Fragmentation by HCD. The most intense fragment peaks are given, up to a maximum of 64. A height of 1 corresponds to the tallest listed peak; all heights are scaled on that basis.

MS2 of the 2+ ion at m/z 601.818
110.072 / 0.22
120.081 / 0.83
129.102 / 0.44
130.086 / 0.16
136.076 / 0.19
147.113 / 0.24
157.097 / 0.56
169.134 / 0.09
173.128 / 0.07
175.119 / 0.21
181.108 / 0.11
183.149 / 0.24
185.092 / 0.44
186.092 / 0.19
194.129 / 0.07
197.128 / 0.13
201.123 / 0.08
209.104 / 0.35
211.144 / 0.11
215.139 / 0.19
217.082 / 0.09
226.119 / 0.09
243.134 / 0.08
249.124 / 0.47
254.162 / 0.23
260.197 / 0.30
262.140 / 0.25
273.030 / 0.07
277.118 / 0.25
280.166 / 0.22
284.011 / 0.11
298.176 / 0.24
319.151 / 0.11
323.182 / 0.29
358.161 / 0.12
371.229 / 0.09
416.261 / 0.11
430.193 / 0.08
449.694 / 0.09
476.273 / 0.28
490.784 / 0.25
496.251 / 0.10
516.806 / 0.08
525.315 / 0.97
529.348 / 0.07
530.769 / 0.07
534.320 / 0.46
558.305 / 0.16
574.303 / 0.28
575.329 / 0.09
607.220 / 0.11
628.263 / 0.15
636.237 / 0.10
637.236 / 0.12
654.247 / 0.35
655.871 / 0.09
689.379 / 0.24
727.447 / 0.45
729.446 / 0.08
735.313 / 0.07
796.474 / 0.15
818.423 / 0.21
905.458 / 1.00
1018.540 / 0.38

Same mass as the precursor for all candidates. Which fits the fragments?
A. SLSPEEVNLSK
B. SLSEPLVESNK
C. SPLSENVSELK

C, peptide SPLSENVSELK. The number of matched b and y ions is 5 for A, 4 for B and 10 for C.

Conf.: high
Explained peaks: 147.113 (y1), 260.197 (y2), 476.273 (y4), 689.379 (y6), 818.423 (y7), 905.458 (y8), 1018.540 (y9), 558.305 (y10²⁺), 185.092 (b2), 298.176 (b3), 129.102 (y1-H2O), 130.086 (y1-NH3), 371.229 (y3-H2O), 280.166 (b3-H2O), 157.097 (a2), 430.193 (SENV internal)